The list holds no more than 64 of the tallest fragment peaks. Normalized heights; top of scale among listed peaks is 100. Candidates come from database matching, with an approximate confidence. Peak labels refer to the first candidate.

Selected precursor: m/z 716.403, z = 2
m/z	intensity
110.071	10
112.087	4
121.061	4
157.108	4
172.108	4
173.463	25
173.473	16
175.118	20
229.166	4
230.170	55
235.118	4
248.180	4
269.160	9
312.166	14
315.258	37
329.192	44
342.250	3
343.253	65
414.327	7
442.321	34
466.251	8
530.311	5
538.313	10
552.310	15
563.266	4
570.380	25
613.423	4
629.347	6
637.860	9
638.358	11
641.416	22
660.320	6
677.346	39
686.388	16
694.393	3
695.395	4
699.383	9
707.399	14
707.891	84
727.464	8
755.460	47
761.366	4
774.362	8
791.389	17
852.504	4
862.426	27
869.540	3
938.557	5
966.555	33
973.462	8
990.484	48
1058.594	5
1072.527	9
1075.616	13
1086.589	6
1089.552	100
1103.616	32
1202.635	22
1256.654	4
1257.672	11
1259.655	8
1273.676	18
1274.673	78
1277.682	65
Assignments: 1089.552: y10; 707.891: parent-17^2+; 343.253: b1; 230.170: whole tag; 990.484: y9; 755.460: b5; 329.192: y3; 677.346: y6; 315.258: a1; 442.321: b2; 966.555: b7; 1103.616: b8; 862.426: y8; 570.380: b3; 641.416: b4; 175.118: y1; 791.389: y7; 552.310: b8^2+; 312.166: y3-17; 707.399: parent-18^2+; 1075.616: a8; 110.071: imm. H; 1072.527: y10-17; 973.462: y9-17; 774.362: y7-17; 466.251: y4; 727.464: a5; 414.327: a2; 1086.589: b8-17; 660.320: y6-17; 629.347: b10^2+; 938.557: a7; 563.266: y5-17; 852.504: b6; 613.423: a4; 157.108: y1-18; 235.118: internal HP; 112.087: imm. R-17
Candidate peptides:
* (tmt)-IVQANPNHPGR 99%
PTMs: a TMT 6/10/11-plex tag on the N-terminus
Elemental formula: C59[13C]4H103N20[15N]O17
Calculated mass: 1430.7945 Da
Bonds covered: 9 of 10
Source protein: non-specific serine/threonine protein kinase (CTHT_0004130, G0RZT6)
Precursor neutral mass: 1430.791 Da

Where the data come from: Sampled organism(s): Thermochaetoides thermophila. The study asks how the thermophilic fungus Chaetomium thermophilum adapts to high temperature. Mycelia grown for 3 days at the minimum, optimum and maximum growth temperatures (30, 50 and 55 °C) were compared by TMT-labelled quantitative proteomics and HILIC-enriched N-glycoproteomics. Sample details: strain: CGMCC 3.17990; material: mycelium; medium: CCM medium; time: 3 days growth; temperature: 30, 50 and 55 °C mixed in one TMT set; fraction: 2. The proteins had been digested by trypsin. Spectra from Q Exactive Plus, fragmentation method HCD.